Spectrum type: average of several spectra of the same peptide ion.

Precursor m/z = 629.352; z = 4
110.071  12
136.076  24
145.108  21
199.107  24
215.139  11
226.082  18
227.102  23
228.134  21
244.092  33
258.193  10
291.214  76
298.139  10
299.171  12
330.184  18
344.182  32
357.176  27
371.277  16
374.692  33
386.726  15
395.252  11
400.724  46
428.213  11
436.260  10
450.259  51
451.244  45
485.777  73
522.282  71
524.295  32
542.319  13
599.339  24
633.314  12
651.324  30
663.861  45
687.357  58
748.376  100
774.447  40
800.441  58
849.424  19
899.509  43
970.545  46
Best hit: [+144.1021]-LHEYLVALNELLLTPEAC[+57.0215]K[+144.1021]
Confidence: 99%
PTMs: an iTRAQ 4-plex tag on the N-terminus, carbamidomethylation on C18 and an iTRAQ 4-plex tag on K19
Monoisotopic mass: 2513.3807 Da
Matched intensity: 92%
Bonds covered: 16 of 18
Interpreted peaks: y1 at 291.214; y2 at 451.244; y3 at 522.282; y4 at 651.324; y5 at 748.376; y5++ at 374.692; y6 at 849.424; b1 at 258.193; b2 at 395.252; b3 at 524.295; b4 at 687.357; b4++ at 344.182; b5 at 800.441; b5++ at 400.724; b6 at 899.509; b6++ at 450.259; b7 at 970.545; b7++ at 485.777; b8++ at 542.319; b9++ at 599.339; b10++ at 663.861; y4-H2O at 633.314; int. TP at 199.107; int. LT at 215.139; int. NE-H2O at 226.082; int. PE at 227.102; int. LN at 228.134; int. NE at 244.092; int. PEA at 298.139; int. ALN at 299.171; int. LNE at 357.176; int. ALNE at 428.213; imm H at 110.071; imm Y at 136.076; intact tag at 145.108

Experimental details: The sample was obtained from Plasmodium falciparum. The fragmentation method was HCD.